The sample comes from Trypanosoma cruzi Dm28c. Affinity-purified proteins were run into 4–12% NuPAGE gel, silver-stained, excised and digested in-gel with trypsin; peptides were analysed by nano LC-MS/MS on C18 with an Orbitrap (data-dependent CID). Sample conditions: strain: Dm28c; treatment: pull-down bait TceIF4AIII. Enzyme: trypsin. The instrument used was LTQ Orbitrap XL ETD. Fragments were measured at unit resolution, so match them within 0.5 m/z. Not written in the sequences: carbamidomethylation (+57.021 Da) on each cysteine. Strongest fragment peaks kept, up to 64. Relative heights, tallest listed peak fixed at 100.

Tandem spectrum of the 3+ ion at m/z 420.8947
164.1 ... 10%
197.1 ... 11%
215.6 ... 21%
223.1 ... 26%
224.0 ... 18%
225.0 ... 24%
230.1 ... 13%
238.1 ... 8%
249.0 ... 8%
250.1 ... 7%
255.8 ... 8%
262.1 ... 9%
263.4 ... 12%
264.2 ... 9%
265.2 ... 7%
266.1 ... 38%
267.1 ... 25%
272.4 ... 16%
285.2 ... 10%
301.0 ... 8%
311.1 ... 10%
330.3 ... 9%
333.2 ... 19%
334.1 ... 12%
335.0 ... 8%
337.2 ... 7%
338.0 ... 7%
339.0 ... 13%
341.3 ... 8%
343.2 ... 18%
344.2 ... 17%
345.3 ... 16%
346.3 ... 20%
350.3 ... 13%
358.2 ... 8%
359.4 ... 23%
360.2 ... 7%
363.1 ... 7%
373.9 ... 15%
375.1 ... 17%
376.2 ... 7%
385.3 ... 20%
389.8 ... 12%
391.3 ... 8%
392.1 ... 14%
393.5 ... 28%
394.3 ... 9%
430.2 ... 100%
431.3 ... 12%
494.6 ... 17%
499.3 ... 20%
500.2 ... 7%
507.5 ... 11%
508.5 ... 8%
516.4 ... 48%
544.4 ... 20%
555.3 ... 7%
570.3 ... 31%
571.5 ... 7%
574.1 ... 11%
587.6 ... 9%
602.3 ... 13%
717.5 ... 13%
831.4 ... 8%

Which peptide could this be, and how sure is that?
- TKPTAAFNPTGR, 99%

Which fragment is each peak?
b3^2 164.1 | y4^2 215.6 | b2 230.1 | y3 333.2 | y6-H2O^2 337.2 | y6^2 346.3 | b7-H2O^2 350.3 | b7^2 359.4 | y4 430.2 | y4 iso1 431.3 | b5 499.3 | b5 iso1 500.2 | y10^2 516.4 | b6 570.3 | b6 iso1 571.5 | b8 831.4

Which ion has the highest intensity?
The signal at m/z 430.2 is annotated y4: the last 4 residues (PTGR), charge 1+.

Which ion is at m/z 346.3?
The peak at m/z 346.3 is assigned to y6^2, which represents the last 6 residues (FNPTGR), charge 2+.

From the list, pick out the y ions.
y3, y4, y6 and y10.